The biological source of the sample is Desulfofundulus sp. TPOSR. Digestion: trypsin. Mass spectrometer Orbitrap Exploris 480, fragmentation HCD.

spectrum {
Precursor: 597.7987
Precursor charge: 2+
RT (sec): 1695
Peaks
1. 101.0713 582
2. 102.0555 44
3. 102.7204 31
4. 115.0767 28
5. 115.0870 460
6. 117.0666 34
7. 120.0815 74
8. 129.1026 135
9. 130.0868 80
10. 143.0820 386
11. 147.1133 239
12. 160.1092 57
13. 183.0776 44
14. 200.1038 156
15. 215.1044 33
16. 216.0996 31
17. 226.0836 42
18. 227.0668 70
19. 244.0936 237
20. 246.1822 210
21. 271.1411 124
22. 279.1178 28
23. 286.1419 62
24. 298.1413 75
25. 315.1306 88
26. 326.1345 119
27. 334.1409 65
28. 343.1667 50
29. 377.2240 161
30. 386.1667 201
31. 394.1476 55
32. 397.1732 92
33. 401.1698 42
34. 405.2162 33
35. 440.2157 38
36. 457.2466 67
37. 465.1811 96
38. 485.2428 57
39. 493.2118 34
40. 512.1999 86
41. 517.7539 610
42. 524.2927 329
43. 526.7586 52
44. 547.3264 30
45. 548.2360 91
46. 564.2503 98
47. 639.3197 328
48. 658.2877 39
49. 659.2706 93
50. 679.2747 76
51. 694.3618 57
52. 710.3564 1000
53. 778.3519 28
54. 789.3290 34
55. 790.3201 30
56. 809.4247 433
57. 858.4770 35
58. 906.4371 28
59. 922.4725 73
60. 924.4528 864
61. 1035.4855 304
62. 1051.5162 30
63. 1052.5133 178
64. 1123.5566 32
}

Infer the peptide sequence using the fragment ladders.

The uncharged mass of the precursor at m/z 597.7987 (2+) is 1193.583 Da.

y series, read from the C-terminus, starting from water plus a proton (19.018):
y1 147.1133: +128.0955 = K
y2 246.1822: +99.0689 = V
y3 377.2240: +131.0418 = M
y4 524.2927: +147.0687 = F
y5 639.3197: +115.0270 = D
y6 710.3564: +71.0367 = A
y7 809.4247: +99.0683 = V
y8 924.4528: +115.0281 = D
y9 1052.5133: +128.0605 = Q
y10 1123.5566: +71.0433 = A
Step from the final y ion to the whole peptide (MH+): 71.03 = A

b series, N-terminal residue first, counted from a proton (1.007):
b2 143.0820: +142.0747 = a gap consistent with A + A
b3 271.1411: +128.0591 = Q
b4 386.1667: +115.0256 = D

Assigned peptide AAQDVADFMVK, theoretical mass 1193.575 Da.

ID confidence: very strong
Marked peaks:
m/z 147.11: y1
m/z 246.18: y2
m/z 377.22: y3
m/z 524.29: y4
m/z 639.32: y5
m/z 710.36: y6
m/z 809.42: y7
m/z 405.22: y7^2+
m/z 924.45: y8
m/z 1052.51: y9
m/z 526.76: y9^2+
m/z 1123.56: y10
m/z 143.08: b2
m/z 271.14: b3
m/z 386.17: b4
m/z 129.10: y1-H2O
m/z 130.09: y1-NH3
m/z 906.44: y8-H2O
m/z 1035.49: y9-NH3
m/z 517.75: y9-H2O^2+
m/z 115.09: a2
m/z 200.10: int AQ
m/z 215.10: int DV
m/z 216.10: int QD-CO
m/z 244.09: int QD
m/z 279.12: int FM
m/z 286.14: int DVA
m/z 315.13: int AQD
m/z 334.14: int ADF
m/z 394.15: int DFM
m/z 401.17: int DVAD
m/z 465.18: int ADFM
m/z 493.21: int DFMV
m/z 101.07: imm(Q)
m/z 120.08: imm(F)
Likely also present: GSEDIM(ox)WTIK [z=2] - y4 547.33, y5 694.36, y7 922.47, y8 1051.52